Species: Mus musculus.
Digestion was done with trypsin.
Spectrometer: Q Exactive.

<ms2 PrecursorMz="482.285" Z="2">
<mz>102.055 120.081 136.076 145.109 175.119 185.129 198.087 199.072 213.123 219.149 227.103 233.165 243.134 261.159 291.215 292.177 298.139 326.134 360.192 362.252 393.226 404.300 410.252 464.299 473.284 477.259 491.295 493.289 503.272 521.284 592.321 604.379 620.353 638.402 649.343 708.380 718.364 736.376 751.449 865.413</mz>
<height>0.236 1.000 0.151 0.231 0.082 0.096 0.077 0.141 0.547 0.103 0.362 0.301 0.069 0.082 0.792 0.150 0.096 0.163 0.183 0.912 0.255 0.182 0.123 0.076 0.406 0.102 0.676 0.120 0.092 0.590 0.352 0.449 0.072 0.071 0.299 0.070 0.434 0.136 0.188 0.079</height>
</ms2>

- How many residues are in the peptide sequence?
  A total of 7 residues.

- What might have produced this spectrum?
  [Acetyl]-AVFLEAK[iTRAQ4plex], 99%

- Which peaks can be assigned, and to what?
  291.215 [y1] | 362.252 [y2] | 491.295 [y3] | 604.379 [y4] | 751.449 [y5] | 213.123 [b2] | 360.192 [b3] | 473.284 [y3-H2O] | 185.129 [a2] | 233.165 [int. FL-CO] | 243.134 [int. LE] | 261.159 [int. FL] | 102.055 [imm. E] | 120.081 [imm. F] | 145.109 [cleaved tag]

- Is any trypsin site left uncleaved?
  Count: 0.

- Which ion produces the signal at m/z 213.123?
  That peak, m/z 213.123, is b2: the first 2 residues (AV), charge 1+.